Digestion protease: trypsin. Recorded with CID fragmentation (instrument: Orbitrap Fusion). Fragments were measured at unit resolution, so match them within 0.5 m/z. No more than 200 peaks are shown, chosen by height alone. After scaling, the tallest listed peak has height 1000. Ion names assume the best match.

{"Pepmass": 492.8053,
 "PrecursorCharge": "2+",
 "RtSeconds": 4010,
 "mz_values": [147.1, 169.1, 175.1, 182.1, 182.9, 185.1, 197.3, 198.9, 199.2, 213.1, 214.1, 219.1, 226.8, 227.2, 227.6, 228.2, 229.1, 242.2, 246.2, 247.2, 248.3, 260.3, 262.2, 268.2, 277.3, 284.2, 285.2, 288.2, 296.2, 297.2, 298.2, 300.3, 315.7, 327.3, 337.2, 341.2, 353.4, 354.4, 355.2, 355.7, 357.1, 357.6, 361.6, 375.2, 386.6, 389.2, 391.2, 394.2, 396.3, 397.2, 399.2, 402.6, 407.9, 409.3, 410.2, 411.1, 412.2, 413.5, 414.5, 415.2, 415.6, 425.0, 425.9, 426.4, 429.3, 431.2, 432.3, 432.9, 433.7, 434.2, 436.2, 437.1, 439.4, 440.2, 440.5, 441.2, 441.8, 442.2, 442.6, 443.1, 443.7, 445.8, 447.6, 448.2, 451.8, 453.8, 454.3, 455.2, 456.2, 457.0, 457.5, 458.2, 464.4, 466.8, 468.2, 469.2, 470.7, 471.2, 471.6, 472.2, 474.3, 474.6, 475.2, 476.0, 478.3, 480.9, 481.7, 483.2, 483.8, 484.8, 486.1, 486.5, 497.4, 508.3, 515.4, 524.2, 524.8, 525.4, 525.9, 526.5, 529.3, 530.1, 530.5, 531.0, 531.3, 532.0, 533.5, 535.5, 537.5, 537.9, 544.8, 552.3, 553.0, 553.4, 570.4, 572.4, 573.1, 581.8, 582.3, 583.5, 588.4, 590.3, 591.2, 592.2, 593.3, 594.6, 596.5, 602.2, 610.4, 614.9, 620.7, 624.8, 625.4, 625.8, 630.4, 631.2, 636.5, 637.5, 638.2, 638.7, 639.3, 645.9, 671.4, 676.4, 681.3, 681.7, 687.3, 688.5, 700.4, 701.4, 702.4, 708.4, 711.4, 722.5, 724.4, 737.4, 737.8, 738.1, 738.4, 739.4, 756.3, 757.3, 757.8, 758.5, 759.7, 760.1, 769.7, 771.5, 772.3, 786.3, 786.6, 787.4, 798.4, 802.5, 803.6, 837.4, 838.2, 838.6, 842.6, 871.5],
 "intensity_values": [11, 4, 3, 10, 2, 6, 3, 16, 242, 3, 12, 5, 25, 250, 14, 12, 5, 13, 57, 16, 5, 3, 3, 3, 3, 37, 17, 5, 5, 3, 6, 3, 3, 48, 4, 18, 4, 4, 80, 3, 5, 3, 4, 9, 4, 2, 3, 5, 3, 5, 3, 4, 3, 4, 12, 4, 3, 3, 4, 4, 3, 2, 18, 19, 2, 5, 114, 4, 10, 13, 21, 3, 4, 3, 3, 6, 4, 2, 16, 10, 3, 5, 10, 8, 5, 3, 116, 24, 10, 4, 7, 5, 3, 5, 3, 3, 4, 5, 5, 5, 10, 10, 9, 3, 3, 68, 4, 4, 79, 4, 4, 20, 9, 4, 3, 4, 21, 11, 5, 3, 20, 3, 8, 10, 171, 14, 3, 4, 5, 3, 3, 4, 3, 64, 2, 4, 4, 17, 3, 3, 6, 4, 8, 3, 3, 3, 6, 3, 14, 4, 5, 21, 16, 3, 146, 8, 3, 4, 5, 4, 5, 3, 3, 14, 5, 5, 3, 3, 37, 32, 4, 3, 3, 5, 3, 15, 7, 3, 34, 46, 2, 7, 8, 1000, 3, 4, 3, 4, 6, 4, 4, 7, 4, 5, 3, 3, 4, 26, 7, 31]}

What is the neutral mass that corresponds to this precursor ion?
983.596 Da, calculated as (m/z − 1.00728) × 2.

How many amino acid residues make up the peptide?
It contains 10 residues.

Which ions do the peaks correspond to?
ion	m/z
a2	199.2
b2	227.2
y2	246.2
b3	284.2
a4	327.3
b4	355.2
y4	432.3
b5	454.3
b5 isotope	455.2
prec-H2O^2	483.8
y5	531.3
b6	553.4
y6	630.4
b8	739.4
y8	758.5
b9	838.6
y9	871.5

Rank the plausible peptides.
LLGAVVGEVK (high)

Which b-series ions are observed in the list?
b2, b3, b4, b5, b6, b8 and b9.

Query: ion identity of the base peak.
m/z: 758.5 | Ion: y8 | Description: the last 8 residues (GAVVGEVK), charge 1+

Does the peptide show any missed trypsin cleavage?
The peptide contains none.